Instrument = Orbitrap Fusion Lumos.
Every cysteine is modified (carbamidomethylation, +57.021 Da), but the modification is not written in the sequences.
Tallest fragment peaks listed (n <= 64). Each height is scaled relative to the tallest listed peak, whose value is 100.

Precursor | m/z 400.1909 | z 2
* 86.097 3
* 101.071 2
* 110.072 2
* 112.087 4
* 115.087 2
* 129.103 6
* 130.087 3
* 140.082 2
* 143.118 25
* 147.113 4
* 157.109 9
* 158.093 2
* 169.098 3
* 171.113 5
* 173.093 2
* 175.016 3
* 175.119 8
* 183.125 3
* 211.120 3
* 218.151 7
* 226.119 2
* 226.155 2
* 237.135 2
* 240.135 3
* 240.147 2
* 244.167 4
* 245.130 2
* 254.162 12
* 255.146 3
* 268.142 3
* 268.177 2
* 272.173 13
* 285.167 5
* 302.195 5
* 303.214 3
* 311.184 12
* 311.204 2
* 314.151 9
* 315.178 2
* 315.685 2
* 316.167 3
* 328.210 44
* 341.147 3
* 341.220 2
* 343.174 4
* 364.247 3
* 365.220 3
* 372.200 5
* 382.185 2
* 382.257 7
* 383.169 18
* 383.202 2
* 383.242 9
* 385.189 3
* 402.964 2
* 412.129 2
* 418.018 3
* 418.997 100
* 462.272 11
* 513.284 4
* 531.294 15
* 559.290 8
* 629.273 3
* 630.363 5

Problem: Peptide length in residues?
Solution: Its length is 7 residues.

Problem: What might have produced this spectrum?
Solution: AVS[Phospho]PFAK
Certainty: near certain, 99%
Not ruled out: none in contention

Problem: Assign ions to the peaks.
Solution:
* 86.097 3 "?"
* 101.071 2 "?"
* 110.072 2 "?"
* 112.087 4 "?"
* 115.087 2 "?"
* 129.103 6 "y1-H2O"
* 130.087 3 "y1-NH3"
* 140.082 2 "?"
* 143.118 25 "a2"
* 147.113 4 "y1"
* 157.109 9 "?"
* 158.093 2 "?"
* 169.098 3 "?"
* 171.113 5 "b2"
* 173.093 2 "?"
* 175.016 3 "?"
* 175.119 8 "?"
* 183.125 3 "?"
* 211.120 3 "?"
* 218.151 7 "y2"
* 226.119 2 "?"
* 226.155 2 "?"
* 237.135 2 "?"
* 240.135 3 "b3-H3PO4"
* 240.147 2 "?"
* 244.167 4 "?"
* 245.130 2 "?"
* 254.162 12 "?"
* 255.146 3 "?"
* 268.142 3 "?"
* 268.177 2 "?"
* 272.173 13 "?"
* 285.167 5 "?"
* 302.195 5 "?"
* 303.214 3 "?"
* 311.184 12 "?"
* 311.204 2 "?"
* 314.151 9 "?"
* 315.178 2 "?"
* 315.685 2 "y6-H3PO4++"
* 316.167 3 "?"
* 328.210 44 "?"
* 341.147 3 "?"
* 341.220 2 "?"
* 343.174 4 "?"
* 364.247 3 "?"
* 365.220 3 "y3"
* 372.200 5 "?"
* 382.185 2 "?"
* 382.257 7 "?"
* 383.169 18 "?"
* 383.202 2 "?"
* 383.242 9 "?"
* 385.189 3 "?"
* 402.964 2 "?"
* 412.129 2 "?"
* 418.018 3 "?"
* 418.997 100 "?"
* 462.272 11 "y4"
* 513.284 4 "?"
* 531.294 15 "y5-H3PO4"
* 559.290 8 "?"
* 629.273 3 "y5"
* 630.363 5 "y6-H3PO4"

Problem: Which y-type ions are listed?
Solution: y1, y2, y3, y4 and y5.

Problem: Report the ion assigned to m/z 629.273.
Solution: mz=629.273; ion=y5; description=the last 5 residues (SPFAK), charge 1+

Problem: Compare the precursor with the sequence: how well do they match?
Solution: -0.6 ppm, based on a calculated m/z of 400.1911.

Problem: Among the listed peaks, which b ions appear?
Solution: b2.